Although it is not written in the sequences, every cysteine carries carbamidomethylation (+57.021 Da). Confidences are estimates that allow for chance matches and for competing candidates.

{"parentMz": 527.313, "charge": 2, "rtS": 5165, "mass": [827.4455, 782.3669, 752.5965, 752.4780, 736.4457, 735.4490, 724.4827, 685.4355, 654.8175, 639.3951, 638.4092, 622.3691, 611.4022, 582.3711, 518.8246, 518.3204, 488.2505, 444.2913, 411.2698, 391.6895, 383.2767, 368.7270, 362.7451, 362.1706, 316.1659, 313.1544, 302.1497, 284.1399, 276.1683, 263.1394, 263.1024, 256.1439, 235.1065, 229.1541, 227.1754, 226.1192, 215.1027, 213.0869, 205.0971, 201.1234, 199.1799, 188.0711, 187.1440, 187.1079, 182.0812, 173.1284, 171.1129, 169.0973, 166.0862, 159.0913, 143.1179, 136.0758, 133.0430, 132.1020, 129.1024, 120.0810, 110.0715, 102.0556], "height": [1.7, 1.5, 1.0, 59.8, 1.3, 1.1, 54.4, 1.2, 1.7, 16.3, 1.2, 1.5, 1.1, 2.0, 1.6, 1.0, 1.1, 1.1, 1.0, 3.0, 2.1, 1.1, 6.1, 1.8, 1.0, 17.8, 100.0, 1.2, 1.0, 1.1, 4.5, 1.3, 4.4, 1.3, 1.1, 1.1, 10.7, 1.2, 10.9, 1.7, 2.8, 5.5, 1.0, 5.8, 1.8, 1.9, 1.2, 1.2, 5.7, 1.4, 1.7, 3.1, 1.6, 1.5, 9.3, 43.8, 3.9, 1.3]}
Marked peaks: 143.1179 [GL-CO internal], 159.0913 [imm(W)], 171.1129 [GL internal], 199.1799 [a(2)], 205.0971 [y(1)], 227.1754 [b(2)], 284.1399 [y(2)-H2O], 302.1497 [y(2)], 383.2767 [b(3)], 582.3711 [b(5)], 611.4022 [a(6)], 622.3691 [b(6)-NH3], 639.3951 [b(6)], 724.4827 [a(7)], 735.4490 [b(7)-NH3], 752.4780 [b(7)], 827.4455 [y(7)]
Suggested sequence: LIRAQGLPW
Match confidence: 99%
Could also be: none found
Theoretical neutral mass: 1052.6131 Da | Source protein: G-rich sequence factor 1 (GRSF1, Q12849) | Location: 151-159 | Residues whose order the peaks leave open: A4-Q5

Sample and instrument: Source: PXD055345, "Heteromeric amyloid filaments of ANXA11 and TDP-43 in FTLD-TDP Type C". Sampled organism(s): Homo sapiens. Sample conditions: material: prefrontal cortex, sarkosyl-insoluble filament extract; clinical group: FTLD-TDP type C; extract: sarkosyl-insoluble, chymotrypsin digest; fraction: 3. Protease: chymotrypsin. The peptide ions were fragmented by HCD; the mass spectrometer was Q Exactive Plus.